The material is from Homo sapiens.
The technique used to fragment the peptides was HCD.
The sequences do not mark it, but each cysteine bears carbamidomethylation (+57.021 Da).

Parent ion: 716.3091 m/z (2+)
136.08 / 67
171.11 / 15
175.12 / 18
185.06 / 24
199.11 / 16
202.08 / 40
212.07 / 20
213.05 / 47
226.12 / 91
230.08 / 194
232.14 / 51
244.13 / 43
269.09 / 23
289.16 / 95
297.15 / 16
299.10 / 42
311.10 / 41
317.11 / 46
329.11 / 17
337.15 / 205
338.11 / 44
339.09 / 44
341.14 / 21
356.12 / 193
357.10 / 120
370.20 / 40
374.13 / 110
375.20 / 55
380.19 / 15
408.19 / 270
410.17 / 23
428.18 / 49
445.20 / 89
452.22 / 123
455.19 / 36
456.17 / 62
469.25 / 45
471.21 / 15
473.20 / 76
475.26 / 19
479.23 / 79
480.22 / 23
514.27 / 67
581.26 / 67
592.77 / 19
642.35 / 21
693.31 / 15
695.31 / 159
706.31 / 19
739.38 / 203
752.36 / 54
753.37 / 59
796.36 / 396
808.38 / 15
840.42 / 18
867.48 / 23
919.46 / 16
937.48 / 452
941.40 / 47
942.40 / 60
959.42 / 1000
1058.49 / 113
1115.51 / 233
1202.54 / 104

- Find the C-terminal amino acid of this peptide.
  R (arginine).

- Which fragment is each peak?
  136.08 immonium Y, 175.12 y1, 202.08 a2, 212.07 b2-18, 213.05 b2-17, 226.12 int(SGV-18), 230.08 b2, 232.14 y2, 244.13 int(SGV), 289.16 y3, 299.10 b3-18, 317.11 b3, 356.12 b4-18, 357.10 b4-17, 374.13 b4, 445.20 a5, 452.22 y4, 455.19 b5-18, 456.17 b5-17, 471.21 y8-18(2+), 473.20 b5, 581.26 y5, 592.77 y11-18(2+), 695.31 y6, 796.36 y7, 941.40 y8-18, 959.42 y8, 1058.49 y9, 1115.51 y10, 1202.54 y11

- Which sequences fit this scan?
  DNSGVYTNEYGGR, probability 99%

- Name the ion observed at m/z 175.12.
  At m/z 175.12: y1, corresponding to the last residue (R), charge 1+.